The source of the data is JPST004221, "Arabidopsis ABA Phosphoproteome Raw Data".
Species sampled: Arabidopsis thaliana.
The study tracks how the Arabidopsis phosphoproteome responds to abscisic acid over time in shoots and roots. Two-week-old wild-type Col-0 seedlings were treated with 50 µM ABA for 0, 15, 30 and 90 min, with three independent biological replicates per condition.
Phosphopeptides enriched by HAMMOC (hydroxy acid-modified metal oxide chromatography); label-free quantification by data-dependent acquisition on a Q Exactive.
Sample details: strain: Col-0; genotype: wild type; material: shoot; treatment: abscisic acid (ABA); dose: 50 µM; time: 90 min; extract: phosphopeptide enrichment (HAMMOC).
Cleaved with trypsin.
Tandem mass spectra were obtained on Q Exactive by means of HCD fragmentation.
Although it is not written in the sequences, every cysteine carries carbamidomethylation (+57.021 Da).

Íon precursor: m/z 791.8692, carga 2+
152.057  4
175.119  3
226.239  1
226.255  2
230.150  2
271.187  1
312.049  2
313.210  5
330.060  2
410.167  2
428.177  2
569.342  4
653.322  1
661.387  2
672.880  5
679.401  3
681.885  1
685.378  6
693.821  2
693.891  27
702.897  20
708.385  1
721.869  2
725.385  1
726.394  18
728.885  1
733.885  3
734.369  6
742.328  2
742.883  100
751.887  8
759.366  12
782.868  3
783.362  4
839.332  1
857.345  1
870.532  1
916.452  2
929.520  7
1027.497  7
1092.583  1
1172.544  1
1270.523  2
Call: RRPS[Phospho]LS[Phospho]PPPPYR, 90%
Molecular formula: C64H105N21O22P2; Calculated mass: 1581.7218 Da; Precursor error: +1.3 ppm; Matched intensity: 54%; Cleavages seen: 3 of 11; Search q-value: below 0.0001; Order not shown by the fragments: P3-S6, P7-Y11
Peak assignments:
m/z 175.119: y1
m/z 313.210: b2
m/z 726.394: y6
m/z 742.883: p-H3PO4^2
m/z 759.366: b6-H3PO4
m/z 782.868: p-H2O^2
m/z 783.362: p-NH3^2
m/z 839.332: b6-H2O
m/z 857.345: b6
m/z 1172.544: y10-H3PO4
m/z 1270.523: y10